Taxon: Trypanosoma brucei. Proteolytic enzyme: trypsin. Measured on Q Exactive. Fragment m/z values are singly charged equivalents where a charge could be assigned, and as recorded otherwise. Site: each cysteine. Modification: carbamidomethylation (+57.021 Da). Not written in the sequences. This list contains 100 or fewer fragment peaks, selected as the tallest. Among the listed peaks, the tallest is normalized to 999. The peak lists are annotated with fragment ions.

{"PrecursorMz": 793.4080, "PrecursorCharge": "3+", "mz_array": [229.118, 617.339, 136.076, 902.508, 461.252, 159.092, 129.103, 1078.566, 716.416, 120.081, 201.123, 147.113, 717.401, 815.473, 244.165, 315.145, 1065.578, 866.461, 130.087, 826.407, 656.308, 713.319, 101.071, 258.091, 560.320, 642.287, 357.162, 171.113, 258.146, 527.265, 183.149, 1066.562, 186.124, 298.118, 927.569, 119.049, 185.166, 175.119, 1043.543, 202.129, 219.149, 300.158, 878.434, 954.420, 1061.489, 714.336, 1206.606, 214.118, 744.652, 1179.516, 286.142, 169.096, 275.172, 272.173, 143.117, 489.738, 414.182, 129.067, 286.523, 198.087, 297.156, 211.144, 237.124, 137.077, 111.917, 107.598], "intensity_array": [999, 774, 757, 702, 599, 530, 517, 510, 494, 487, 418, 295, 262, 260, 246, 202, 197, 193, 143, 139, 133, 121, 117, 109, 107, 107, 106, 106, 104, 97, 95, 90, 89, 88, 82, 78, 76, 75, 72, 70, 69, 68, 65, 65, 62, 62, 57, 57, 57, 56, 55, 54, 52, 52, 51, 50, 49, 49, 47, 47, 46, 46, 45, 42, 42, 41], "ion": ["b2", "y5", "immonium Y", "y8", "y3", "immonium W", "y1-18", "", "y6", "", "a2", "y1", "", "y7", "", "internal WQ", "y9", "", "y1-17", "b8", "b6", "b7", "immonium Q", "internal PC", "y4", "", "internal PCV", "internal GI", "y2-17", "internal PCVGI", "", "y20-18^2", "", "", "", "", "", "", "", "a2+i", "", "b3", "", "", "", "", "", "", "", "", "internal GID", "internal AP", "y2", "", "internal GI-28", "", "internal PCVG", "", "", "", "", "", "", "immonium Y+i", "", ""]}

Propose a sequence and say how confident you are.
VEAPCVGIDLGTTYSVVGVWQK (99%)